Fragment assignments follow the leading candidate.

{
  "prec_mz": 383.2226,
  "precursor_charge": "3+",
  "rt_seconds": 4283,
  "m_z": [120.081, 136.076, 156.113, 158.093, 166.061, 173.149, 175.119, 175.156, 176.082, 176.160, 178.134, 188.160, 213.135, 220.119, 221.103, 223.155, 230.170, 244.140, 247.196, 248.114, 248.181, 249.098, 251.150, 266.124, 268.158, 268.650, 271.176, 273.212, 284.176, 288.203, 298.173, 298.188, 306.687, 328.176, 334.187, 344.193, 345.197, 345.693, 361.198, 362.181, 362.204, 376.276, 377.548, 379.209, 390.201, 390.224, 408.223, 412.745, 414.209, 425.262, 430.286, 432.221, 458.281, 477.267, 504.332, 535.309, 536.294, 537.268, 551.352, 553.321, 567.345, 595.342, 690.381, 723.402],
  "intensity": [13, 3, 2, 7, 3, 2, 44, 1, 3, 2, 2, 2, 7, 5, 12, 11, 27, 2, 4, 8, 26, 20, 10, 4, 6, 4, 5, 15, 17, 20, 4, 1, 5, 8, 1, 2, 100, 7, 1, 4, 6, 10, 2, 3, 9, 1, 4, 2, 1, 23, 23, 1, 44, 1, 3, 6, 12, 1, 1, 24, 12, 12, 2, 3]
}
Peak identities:
175.119	y1
288.203	y2
425.262	y3
213.135	y3++
553.321	y4
690.381	y5
345.693	y5++
345.197	b1
458.281	b2
595.342	b3
298.173	b3++
723.402	b4
362.204	b4++
158.093	y1-NH3
271.176	y2-NH3
535.309	y4-H2O
536.294	y4-NH3
268.650	y4-NH3++
430.286	a2
567.345	a3
377.548	prec-NH3+++
223.155	LH-CO internal
251.150	LH internal
266.124	HQ internal
379.209	LHQ internal
230.170	tag ion
Match: (+229.16)-DLHQHLR, probability 99%
Mods: a TMT 6/10/11-plex tag on the N-terminus
Monoisotopic mass: 1146.6461 Da
Explained intensity: 68%
Cleavages seen: 6 of 6
Species: Homo sapiens
Precursor neutral mass: 1146.646 Da
Residues whose order the peaks leave open: none

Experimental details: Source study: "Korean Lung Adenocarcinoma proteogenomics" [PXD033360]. Material from Homo sapiens was analysed. Proteins were digested with trypsin. MS/MS on Q Exactive, fragmentation by HCD.